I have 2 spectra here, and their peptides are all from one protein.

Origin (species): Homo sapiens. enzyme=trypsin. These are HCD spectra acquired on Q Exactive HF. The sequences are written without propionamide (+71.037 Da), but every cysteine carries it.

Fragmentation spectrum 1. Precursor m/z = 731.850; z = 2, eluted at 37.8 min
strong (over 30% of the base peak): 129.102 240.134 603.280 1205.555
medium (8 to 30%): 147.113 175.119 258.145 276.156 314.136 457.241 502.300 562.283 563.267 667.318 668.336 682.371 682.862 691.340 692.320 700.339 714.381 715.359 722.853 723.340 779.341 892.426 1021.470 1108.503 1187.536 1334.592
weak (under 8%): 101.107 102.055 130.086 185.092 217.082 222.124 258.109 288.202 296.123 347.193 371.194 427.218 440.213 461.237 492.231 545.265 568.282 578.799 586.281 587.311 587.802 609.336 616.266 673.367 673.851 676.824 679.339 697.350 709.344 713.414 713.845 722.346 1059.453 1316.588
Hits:
* KEPSEISEASEEK (99%)
Fragment ions: a1 101.11, imm(E) 102.06, y1-18 129.10, y1-17 130.09, y1 147.11, internal PS 185.09, internal SE 217.08, b2-18 240.13, b2 258.15, y2 276.16, internal EPS-18 296.12, internal EPS 314.14, internal PSEI 427.22, y4 492.23, y5 563.27, y11^2 603.28, precursor-17^2 723.34, y7 779.34, y8 892.43, y9 1021.47, y10 1108.50, b11 1187.54, y11 1205.56, b12 1316.59, y12 1334.59

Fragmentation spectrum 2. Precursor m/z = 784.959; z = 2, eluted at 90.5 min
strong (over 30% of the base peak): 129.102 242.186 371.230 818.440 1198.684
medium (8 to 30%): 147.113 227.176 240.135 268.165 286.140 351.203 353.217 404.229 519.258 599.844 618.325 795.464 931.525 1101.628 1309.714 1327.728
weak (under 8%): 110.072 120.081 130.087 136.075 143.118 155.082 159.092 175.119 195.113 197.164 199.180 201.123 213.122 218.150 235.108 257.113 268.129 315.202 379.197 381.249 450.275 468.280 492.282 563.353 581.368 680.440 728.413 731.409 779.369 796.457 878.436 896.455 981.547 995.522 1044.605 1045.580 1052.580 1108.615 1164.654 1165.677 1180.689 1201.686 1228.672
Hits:
* LKEPGLLSLVDWAK (99%)
Fragment ions: y1-18 129.10, y1-17 130.09, y1 147.11, internal PG 155.08, imm(W) 159.09, internal LL-28 199.18, y2-17 201.12, y2 218.15, internal LL 227.18, b2 242.19, internal PGL 268.17, b3-18 353.22, b3 371.23, internal PGLL 381.25, y3 404.23, b4-18 450.28, b4 468.28, y4 519.26, internal PGLLSL 581.37, y11^2 599.84, y5 618.33, y13^2 728.41, y6 731.41, y7 818.44, y8 931.53, y9 1044.61, y10 1101.63, b11 1165.68, y11 1198.68, y12-18 1309.71, y12 1327.73

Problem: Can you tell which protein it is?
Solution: Histone-lysine N-methyltransferase SETD1A (SETD1A, O15047).